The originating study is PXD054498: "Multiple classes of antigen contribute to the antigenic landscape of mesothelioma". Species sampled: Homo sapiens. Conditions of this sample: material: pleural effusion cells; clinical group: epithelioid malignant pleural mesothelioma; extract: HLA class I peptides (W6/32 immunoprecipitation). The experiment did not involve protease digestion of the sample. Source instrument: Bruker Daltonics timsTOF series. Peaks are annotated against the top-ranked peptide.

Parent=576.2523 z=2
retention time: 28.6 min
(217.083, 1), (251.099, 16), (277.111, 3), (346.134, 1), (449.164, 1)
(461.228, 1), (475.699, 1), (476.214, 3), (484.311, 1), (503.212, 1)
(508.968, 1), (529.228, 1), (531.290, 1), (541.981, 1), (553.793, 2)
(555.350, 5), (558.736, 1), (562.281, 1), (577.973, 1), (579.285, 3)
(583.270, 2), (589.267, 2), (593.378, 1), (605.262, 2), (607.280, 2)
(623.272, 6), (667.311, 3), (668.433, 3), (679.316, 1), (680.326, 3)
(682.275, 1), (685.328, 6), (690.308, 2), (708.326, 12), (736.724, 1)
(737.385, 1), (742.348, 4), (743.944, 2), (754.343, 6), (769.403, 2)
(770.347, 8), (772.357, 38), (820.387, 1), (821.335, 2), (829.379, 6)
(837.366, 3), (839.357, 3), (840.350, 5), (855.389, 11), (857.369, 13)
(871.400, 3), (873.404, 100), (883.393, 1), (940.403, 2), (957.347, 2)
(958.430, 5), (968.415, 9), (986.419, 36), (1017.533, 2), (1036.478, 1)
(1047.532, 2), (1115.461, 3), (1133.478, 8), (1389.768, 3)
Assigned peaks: 529.228 [y4+] | 685.328 [y5+] | 772.357 [y6+] | 873.404 [y7+] | 1036.478 [y8+] | 623.272 [b5+] | 770.347 [b6+] | 857.369 [b7+] | 986.419 [b8+] | 277.111 [y2-H2O+] | 667.311 [y5-H2O+] | 754.343 [y6-H2O+] | 855.389 [y7-H2O+] | 449.164 [b4-H2O+] | 605.262 [b5-H2O+] | 839.357 [b7-H2O+] | 840.350 [b7-NH3+] | 968.415 [b8-H2O+] | 251.099 [a2+] | 742.348 [a6+] | 829.379 [a7+] | 958.430 [a8+] | 217.083 [SE internal]
Putative IDs:
  DYTSRFSEF, confident, 99%
Mods: none | Calculated mass: 1150.4931 Da | Matched intensity: 76% | Bonds covered: 8 of 8 | Protein: Nesprin-1 (SYNE1, Q8NF91)